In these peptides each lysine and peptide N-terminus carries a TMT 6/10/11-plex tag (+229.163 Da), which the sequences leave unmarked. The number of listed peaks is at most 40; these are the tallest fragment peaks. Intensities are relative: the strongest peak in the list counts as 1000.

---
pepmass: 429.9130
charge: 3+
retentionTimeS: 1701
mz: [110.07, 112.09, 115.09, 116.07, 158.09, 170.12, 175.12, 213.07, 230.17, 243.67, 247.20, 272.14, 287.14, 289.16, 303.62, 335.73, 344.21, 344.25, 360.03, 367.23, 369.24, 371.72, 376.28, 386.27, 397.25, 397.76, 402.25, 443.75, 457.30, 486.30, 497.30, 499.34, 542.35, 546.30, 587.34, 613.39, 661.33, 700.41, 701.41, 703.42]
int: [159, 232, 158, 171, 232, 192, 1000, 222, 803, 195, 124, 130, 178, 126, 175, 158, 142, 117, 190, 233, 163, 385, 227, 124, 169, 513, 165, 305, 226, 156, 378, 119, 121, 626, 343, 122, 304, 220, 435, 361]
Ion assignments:
* 175.12 = y1 +R
* 289.16 = y2 +N
* 402.25 = y3 +L
* 546.30 = y5 +GS
* 661.33 = y6 +D
* 386.27 = b1 +R
* 371.72 = b4^2+ +QID
* 443.75 = b6^2+ +GS
* 158.09 = y1-NH3
* 272.14 = y2-NH3
* 497.30 = b2-NH3
* 112.09 = immonium R-NH3
* 230.17 = whole tag
Proposed peptides:
1. RQIDGSLNR [99%]
PTMs: only the fixed ones
Error: -6.7 ppm
Bonds covered: 6 of 8
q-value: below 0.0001
Neutral mass: 1286.717 Da

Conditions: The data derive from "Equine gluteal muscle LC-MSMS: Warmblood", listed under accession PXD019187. In terms of species, the sample is from Equus caballus. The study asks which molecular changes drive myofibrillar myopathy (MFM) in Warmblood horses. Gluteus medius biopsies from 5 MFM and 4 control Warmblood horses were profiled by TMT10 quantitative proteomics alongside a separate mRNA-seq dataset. Snap-frozen gluteal muscle in RIPA buffer; FASP trypsin digest; C18 desalting; TMT10 labelling, pooled; OFFGEL fractionation into 12 fractions; EASY-nLC 1200 C18 nano-LC; Q Exactive HF-X, top 20 HCD. Conditions of this sample: strain: Warmblood; material: gluteus medius muscle; mixed groups: myofibrillar myopathy and control horses in one TMT10 set; extract: RIPA buffer protein extract, tryptic peptides. Proteins were cut into peptides with trypsin.